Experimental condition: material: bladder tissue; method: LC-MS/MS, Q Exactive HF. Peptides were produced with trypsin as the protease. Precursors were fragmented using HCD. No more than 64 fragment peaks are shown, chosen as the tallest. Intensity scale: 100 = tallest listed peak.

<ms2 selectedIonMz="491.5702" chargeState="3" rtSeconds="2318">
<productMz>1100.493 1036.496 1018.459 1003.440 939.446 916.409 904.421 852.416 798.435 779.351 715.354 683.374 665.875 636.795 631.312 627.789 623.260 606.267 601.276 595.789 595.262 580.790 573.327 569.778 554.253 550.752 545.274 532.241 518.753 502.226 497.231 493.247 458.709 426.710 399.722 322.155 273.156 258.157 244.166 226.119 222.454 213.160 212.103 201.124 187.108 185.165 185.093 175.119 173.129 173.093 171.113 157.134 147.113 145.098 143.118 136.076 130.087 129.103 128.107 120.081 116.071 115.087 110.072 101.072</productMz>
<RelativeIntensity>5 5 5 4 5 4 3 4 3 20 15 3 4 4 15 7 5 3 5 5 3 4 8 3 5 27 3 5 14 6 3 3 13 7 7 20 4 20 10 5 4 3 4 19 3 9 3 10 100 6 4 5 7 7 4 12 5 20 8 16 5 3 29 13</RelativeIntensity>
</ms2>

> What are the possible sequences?
TVATPSHGVWDM[Oxidation]R
Posterior probability: 0.99

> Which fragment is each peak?
173.13: a2; 110.07: immonium H; 550.75: y9(2+); 322.16: y2; 258.16: y2-CH4SO; 779.35: y6; 201.12: b2; 715.35: y6-CH4SO; 518.75: y9-CH4SO(2+); 458.71: y7(2+); 175.12: y1; 244.17: a3; 145.10: internal AT-CO; 627.79: y11-H2O(2+); 426.71: y7-CH4SO(2+); 502.23: y8(2+); 173.09: internal AT; 1036.50: y9-CH4SO; 939.45: y8-CH4SO; 601.28: y10(2+); 1100.49: y9; 623.26: y4; 143.12: internal VA-CO; 171.11: internal VA; 916.41: y7; 852.42: y7-CH4SO; 1003.44: y8; 636.80: y11(2+); 185.09: internal PS

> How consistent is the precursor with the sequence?
The expected m/z is 491.5699, making the error +0.7 ppm.

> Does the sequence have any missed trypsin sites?
The peptide contains none.

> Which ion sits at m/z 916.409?
m/z 916.409 corresponds to y7, i.e. the last 7 residues (HGVWDMR), charge 1+.